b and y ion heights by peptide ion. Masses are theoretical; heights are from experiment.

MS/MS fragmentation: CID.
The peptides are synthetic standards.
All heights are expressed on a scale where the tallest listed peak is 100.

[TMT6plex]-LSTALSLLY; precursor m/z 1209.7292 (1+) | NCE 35
430.286 <3>(b2) 531.334 <7>(b3) 602.371 <16>(b4) 715.455 <25>(b5) 802.487 <40>(b6) 915.571 <66>(b7)
1028.655 <100>(b8)

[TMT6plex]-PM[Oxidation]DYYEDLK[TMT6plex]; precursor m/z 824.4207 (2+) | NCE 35
376.276 <30>(y1) 489.360 <100>(y2) 589.285 <40>(b3) 604.387 <10>(y3) 1044.455 <10>(b6) 1059.556 <60>(y6)
1159.482 <50>(b7) 1174.583 <10>(y7) 1272.566 <20>(b8)

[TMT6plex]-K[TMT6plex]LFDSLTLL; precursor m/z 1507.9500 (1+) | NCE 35
587.428 <12>(b1) 700.512 <7>(b2) 847.581 <9>(b3) 962.608 <100>(b4) 1049.640 <13>(b5) 1162.724 <23>(b6)
1263.771 <24>(b7) 1376.855 <43>(b8)

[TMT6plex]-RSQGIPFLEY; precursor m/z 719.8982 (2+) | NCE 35
386.271 <5>(b1) 424.208 <2>(y3) 434.764 <8>(b6++) 508.298 <29>(b7++) 564.840 <38>(b8++) 601.362 <2>(b3)
629.361 <100>(b9++) 658.383 <5>(b4) 668.329 <22>(y5) 771.467 <46>(b5) 1015.589 <11>(b7) 1128.673 <9>(b8)
1257.715 <2>(b9)

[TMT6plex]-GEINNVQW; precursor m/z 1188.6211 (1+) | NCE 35
416.234 <9>(b2) 529.318 <9>(b3) 546.267 <1>(y4) 643.361 <13>(b4) 660.310 <2>(y5) 757.404 <51>(b5)
856.473 <72>(b6) 984.531 <100>(b7)

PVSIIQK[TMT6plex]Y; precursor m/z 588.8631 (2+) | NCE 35
197.128 <10>(b2) 284.160 <13>(b3) 390.744 <10>(y4++) 397.245 <25>(b4) 447.287 <2>(y5++) 490.803 <11>(y6++)
498.326 <100>(b7++) 510.329 <33>(b5) 539.339 <42>(y2) 540.337 <14>(y7++) 638.387 <18>(b6) 667.398 <73>(y3)
780.482 <52>(y4) 893.566 <13>(y5) 980.598 <38>(y6)

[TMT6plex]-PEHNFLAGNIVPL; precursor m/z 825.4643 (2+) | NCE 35
328.223 <2>(y3) 519.782 <2>(b7++) 548.293 <2>(b8++) 555.350 <3>(y5) 593.324 <2>(b3) 597.835 <1>(y11++)
605.314 <19>(b9++) 612.372 <4>(y6) 662.356 <79>(y12++) 683.409 <1>(y7) 711.391 <100>(b11++) 759.917 <1>(b12++)
796.493 <2>(y8) 943.561 <2>(y9) 967.520 <1>(b6) 1038.557 <2>(b7) 1322.705 <2>(b10) 1323.706 <4>(y12)
1421.774 <3>(b11)

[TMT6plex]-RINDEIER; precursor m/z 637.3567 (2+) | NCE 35
304.162 <2>(y2) 364.716 <7>(b4++) 386.271 <5>(b1) 417.246 <17>(y3) 429.238 <5>(b5++) 485.780 <3>(b6++)
546.288 <90>(y4) 550.301 <10>(b7++) 613.398 <7>(b3) 661.315 <3>(y5) 728.425 <100>(b4) 775.358 <3>(y6)
857.468 <15>(b5) 888.442 <14>(y7) 970.552 <5>(b6) 1099.594 <29>(b7)

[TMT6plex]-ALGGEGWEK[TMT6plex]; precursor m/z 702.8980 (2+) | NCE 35
301.207 <36>(b1) 374.713 <1>(y4++) 376.276 <100>(y1) 414.291 <45>(b2) 471.313 <38>(b3) 505.318 <20>(y2)
528.334 <11>(b4) 552.798 <3>(y8++) 657.377 <47>(b5) 691.398 <11>(y3) 714.398 <9>(b6) 748.419 <56>(y4)
877.462 <10>(y5) 900.478 <17>(b7) 934.483 <48>(y6) 991.505 <66>(y7) 1029.520 <90>(b8) 1104.589 <49>(y8)